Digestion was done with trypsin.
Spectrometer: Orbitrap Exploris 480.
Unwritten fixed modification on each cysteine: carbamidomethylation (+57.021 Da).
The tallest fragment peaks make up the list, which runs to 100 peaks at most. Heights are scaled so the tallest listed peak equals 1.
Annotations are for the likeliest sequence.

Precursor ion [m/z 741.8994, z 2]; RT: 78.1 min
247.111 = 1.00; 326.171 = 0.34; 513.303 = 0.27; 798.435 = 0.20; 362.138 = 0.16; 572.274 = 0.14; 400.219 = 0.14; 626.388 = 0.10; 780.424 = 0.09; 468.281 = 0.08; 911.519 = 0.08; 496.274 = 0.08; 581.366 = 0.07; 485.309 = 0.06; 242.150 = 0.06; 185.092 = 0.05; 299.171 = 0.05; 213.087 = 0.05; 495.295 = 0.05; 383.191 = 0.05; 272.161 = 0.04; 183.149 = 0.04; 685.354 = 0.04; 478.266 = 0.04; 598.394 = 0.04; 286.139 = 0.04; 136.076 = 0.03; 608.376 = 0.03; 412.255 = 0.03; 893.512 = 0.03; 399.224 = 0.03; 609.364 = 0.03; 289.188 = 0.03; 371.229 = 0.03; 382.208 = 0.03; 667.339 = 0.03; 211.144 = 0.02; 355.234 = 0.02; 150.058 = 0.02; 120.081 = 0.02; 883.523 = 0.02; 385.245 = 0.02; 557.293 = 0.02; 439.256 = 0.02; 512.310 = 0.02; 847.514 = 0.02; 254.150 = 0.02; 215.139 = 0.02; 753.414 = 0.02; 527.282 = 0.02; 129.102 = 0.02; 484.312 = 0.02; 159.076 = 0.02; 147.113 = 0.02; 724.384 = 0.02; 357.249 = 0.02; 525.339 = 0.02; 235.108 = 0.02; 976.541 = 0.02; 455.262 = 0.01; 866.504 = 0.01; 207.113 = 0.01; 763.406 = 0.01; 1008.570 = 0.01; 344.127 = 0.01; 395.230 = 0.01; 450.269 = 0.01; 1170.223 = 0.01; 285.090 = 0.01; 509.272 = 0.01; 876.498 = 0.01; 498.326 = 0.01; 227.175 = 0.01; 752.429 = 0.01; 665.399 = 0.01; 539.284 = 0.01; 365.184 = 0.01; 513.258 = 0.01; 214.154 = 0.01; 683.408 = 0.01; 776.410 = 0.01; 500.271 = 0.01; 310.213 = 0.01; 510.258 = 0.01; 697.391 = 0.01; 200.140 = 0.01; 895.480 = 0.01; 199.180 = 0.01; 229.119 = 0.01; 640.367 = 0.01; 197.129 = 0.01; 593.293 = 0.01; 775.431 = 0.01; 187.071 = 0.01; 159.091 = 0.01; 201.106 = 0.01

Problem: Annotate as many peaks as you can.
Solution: 150.058 y1 +M; 247.111 y2 +P; 362.138 y3 +D; 572.274 y5 +PL; 685.354 y6 +I; 159.076 b2 +TG; 272.161 b3 +L; 400.219 b4 +Q; 513.303 b5 +L; 626.388 b6 +I; 683.408 b7 +G; 798.435 b8 +D; 911.519 b9 +I; 1008.570 b10 +P; 344.127 y3-H2O; 254.150 b3-H2O; 382.208 b4-H2O; 383.191 b4-NH3; 495.295 b5-H2O; 496.274 b5-NH3; 608.376 b6-H2O; 609.364 b6-NH3; 665.399 b7-H2O; 780.424 b8-H2O; 893.512 b9-H2O; 485.309 a5; 598.394 a6; 883.523 a9; 183.149 int(IP-CO); 185.092 int(DP-CO); 199.180 int(LI-CO); 211.144 int(IP); 213.087 int(DP); 214.154 int(LQ-CO); 227.175 int(LI); 229.119 int(DI); 242.150 int(LQ); 286.139 int(IGD); 299.171 int(GLQ); 326.171 int(DIP); 355.234 int(LQL); 399.224 int(LIGD); 412.255 int(GLQL); 439.256 int(DIPL)

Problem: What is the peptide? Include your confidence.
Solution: TGLQLIGDIPLDPM
Posterior probability: 99%